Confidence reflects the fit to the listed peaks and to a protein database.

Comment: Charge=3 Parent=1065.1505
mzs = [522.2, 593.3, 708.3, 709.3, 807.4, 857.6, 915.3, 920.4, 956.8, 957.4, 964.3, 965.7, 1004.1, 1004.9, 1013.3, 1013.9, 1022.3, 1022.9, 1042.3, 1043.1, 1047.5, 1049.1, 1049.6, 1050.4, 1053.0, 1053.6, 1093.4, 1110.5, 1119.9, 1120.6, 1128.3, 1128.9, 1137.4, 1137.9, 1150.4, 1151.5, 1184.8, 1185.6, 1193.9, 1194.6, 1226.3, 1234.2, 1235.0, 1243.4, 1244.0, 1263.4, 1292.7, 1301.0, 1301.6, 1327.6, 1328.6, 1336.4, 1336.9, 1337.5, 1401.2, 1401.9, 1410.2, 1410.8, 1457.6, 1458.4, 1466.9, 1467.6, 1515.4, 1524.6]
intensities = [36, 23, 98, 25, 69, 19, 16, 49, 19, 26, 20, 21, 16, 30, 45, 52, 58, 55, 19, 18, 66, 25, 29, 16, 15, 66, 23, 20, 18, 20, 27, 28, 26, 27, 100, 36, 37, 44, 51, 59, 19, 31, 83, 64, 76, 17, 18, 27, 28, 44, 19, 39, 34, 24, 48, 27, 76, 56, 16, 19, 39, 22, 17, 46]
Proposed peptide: QAAMEAHEIEGSTDDEDTLTELVDAFLDK [0.99]
Modified residues: none
Formula: C134H209N33O55S
Theoretical neutral mass: 3192.4292 Da
Precursor error: +0.1 ppm
Share of listed intensity explained: 51%
Bond coverage: 14 of 28
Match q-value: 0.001
Protein match: DNA repair and recombination protein RadA (radA, Q9HMM4)
Residues: 164-192
Taxon: Halobacterium salinarum
Neutral mass: 3192.430 Da
Termini: one end was not made by the enzyme
Peak labels: 1150.4 = y10 or b11-NH3, 708.3 = y6, 1244.0 = b23++, 1410.2 = b26++, 807.4 = y7, 1022.3 = b19++, 1013.9 = y18++, 1193.9 = b22++, 920.4 = y8, 1401.2 = b26-H2O++, 1524.6 = b28++, 1327.6 = b25-H2O++ or a13, 1466.9 = b27++, 1336.4 = b25++, 522.2 = y4, 1049.6 = y9, 1128.9 = b21-NH3++ or b21-H2O++, 1137.9 = b21++, 1301.0 = b24++, 957.4 = b18-NH3++ or b18-H2O++, 709.3 = y6 isotope, 593.3 = y5, 1093.4 = b10-NH3, 965.7 = b18++, 1110.5 = b10, 964.3 = b9-NH3, 1042.3 = y19++, 1457.6 = b27-H2O++, 915.3 = b17++

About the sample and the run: Organisms in this study: Halobacterium salinarum and Homo sapiens. Sample details: strain: NRC-1; material: gas vesicle-depleted cell lysate; medium: complex Halobacterium medium with trace metals (CM+). Protease for the digest: trypsin. How were the spectra acquired? On LTQ Orbitrap, using CID. Fragment tolerance: 0.5 m/z.